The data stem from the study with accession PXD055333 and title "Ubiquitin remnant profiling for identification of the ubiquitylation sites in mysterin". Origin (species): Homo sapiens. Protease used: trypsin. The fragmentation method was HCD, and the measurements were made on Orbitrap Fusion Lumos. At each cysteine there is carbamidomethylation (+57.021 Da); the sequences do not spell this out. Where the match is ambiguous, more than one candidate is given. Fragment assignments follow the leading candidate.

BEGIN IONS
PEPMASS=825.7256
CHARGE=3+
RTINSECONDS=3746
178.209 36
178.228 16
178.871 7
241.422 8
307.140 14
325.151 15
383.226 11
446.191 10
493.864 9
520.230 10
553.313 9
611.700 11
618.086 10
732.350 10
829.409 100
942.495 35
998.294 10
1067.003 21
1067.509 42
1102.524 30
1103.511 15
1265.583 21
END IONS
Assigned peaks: {"732.35": "y6", "829.41": "y7", "942.50": "y8", "1102.52": "y9", "1265.58": "y10", "1067.00": "y17²⁺", "325.15": "b4-H2O", "1067.51": "y17²⁺ iso1"}
Candidate: GPSTPNVK(gg)NSNYCLPSYTAYK
Est. probability: 0.90
Alternative assignments: none in contention
Modifications: a diglycine remnant of ubiquitin on K8
Mass error: +0.5 ppm
Matched intensity: 61%
Bond coverage: 6 of 20
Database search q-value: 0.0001
Neutral mass: 2474.155 Da
Order not fixed by the main ion series: G1-T4, P5-N11, S16-K21